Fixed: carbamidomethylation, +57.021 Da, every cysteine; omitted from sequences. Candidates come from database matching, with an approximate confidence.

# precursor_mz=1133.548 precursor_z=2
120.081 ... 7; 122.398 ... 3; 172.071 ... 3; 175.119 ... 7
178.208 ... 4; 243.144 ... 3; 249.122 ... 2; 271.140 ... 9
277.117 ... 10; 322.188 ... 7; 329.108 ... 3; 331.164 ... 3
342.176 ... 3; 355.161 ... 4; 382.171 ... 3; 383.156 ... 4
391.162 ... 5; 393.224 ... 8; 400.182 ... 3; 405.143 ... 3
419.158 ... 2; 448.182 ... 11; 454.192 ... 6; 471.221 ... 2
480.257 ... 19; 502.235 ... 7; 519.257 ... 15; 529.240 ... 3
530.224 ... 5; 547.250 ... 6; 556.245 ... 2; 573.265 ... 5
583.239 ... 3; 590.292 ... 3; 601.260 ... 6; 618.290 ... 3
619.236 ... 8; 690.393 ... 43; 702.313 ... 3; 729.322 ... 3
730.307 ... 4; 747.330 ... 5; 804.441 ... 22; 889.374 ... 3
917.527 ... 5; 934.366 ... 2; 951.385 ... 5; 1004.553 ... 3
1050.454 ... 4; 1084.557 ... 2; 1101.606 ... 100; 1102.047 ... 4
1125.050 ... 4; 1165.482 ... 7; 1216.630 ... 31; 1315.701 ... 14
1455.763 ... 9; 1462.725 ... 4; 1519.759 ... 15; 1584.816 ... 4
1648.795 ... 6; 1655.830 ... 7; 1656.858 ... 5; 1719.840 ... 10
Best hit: FENGVAEGM[+15.9949]VDPSLNPISAFR
ID confidence: secure
Chemical formula: C99H152N26O33S
Calculated monoisotopic mass: 2265.0736 Da
Bonds covered: 18 of 20
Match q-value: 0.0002
Precursor neutral mass: 2265.081 Da
Residues the ladder does not order: F1-E2, P16-I17
Ion assignments:
mz,ion
175.119,y1+ +R
322.188,y2+ +F
393.224,y3+ +A
480.257,y4+ +S
690.393,y6+ +PI
804.441,y7+ +N
917.527,y8+ +L
1004.553,y9+ +S
1101.606,y10+ +P
1216.630,y11+ +D
1315.701,y12+ +V
1462.725,y13+ +M[+15.9949]
1519.759,y14+ +G
1648.795,y15+ +E
1719.840,y16+ +A
277.117,b2+ +FE
391.162,b3+ +N
448.182,b4+ +G
547.250,b5+ +V
618.290,b6+ +A
747.330,b7+ +E
951.385,b9+ +GM[+15.9949]
1050.454,b10+ +V
1165.482,b11+ +D
1455.763,y14-CH4SO+
1584.816,y15-CH4SO+
1655.830,y16-CH4SO+
529.240,b5-H2O+
530.224,b5-NH3+
601.260,b6-NH3+
729.322,b7-H2O+
730.307,b7-NH3+
934.366,b9-NH3+
249.122,a2+
519.257,a5+
590.292,a6+
172.071,int(NG)
271.140,int(NGV)
342.176,int(NGVA)
400.182,int(ENGV)
405.143,int(AEGM[+15.9949])
419.158,int(GM[+15.9949]VD)
120.081,immonium F
1656.858,y16-CH4SO+ M+1

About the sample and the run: Sample details: run type: standard; material: synthetic tryptic peptide pool. Instrument and fragmentation method: Orbitrap Fusion ETD, HCD. No biological sample was used; the peptides were synthesised.